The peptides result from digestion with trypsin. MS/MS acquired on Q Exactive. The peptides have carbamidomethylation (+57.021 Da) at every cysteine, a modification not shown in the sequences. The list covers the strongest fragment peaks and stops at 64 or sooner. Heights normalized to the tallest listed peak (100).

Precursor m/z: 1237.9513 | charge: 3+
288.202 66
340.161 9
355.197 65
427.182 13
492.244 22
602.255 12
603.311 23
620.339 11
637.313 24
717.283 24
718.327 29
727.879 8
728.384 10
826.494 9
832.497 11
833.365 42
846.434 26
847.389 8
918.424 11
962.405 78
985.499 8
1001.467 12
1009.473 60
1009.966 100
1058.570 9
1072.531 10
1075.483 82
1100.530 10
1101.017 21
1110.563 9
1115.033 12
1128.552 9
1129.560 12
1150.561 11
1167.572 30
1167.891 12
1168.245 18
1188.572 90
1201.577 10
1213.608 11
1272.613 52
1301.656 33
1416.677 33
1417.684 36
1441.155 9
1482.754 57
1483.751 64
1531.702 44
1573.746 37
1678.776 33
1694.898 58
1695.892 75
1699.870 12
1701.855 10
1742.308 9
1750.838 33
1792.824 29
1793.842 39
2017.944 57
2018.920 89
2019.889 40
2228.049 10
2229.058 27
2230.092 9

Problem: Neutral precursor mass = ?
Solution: By the relation M = (m/z − 1.00728) × 3, M is 3710.832 Da.

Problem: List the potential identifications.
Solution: LVPEKPPAPEPEEAPLPQNFDDILLEDDEADLR
Probability: 0.99

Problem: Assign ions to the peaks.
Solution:
288.202 → y2
340.161 → int(PQN)
355.197 → int(PEK)
427.182 → int(PEEA)
492.244 → int(PPAPE)
602.255 → int(PQNFD)
603.311 → y5
620.339 → int(PEKPPA)
717.283 → int(PQNFDD)
718.327 → y6
832.497 → b8
833.365 → y7
962.405 → y8
1009.473 → y17(2+)
1058.570 → b10
1075.483 → y9
1188.572 → y10
1301.656 → y11
1416.677 → y12
1417.684 → y12+i
1531.702 → y13
1678.776 → y14
1694.898 → b16
1695.892 → b16+i
1792.824 → y15
1793.842 → y15+i
2017.944 → y17
2228.049 → y19